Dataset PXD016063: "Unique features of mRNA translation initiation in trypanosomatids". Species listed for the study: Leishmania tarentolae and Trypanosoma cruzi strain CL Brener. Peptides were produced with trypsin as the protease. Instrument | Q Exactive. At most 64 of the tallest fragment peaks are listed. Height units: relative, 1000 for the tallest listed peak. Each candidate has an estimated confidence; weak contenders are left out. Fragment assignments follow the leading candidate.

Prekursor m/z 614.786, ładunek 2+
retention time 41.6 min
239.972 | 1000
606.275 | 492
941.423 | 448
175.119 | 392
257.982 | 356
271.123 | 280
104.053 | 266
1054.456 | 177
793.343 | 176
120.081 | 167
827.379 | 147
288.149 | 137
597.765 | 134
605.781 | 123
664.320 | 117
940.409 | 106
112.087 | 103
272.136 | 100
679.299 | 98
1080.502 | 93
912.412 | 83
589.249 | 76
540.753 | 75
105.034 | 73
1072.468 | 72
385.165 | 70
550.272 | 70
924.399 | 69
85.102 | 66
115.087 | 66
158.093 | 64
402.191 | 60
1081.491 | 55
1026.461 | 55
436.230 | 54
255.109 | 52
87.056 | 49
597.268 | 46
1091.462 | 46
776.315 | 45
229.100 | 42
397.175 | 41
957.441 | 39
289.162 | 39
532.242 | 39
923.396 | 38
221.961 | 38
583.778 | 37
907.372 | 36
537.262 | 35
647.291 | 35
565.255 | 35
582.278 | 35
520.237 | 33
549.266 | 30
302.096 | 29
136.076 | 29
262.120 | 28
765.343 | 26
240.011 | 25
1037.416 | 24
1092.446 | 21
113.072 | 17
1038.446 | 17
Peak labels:
175.119	y1 +R
289.162	y2 +N
436.230	y3 +F
550.272	y4 +N
664.320	y5 +N
827.379	y6 +Y
941.423	y7 +N
549.266	y8²⁺ +R
288.149	b2 +MR
402.191	b3 +N
565.255	b4 +Y
679.299	b5 +N
793.343	b6 +N
397.175	b6²⁺
940.409	b7 +F
1054.456	b8 +N
158.093	y1-NH3
272.136	y2-NH3
647.291	y5-NH3
924.399	y7-NH3
1080.502	y8-NH3
540.753	y8-NH3²⁺
271.123	b2-NH3
385.165	b3-NH3
776.315	b6-NH3
1037.416	b8-NH3
537.262	a4
765.343	a6
912.412	a7
1026.461	a8
605.781	p-H2O²⁺
606.275	p-NH3²⁺
262.120	internal NF
87.056	immonium N
104.053	immonium M
112.087	immonium R-NH3
120.081	immonium F
136.076	immonium Y
Ranked matches:
- MRNYNNFNR | 0.99
Modifications: none | Calculated monoisotopic mass: 1227.5567 Da | Matched intensity: 64% | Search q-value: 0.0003 | Precursor neutral mass: 1227.557 Da | Stretches of unproven order: none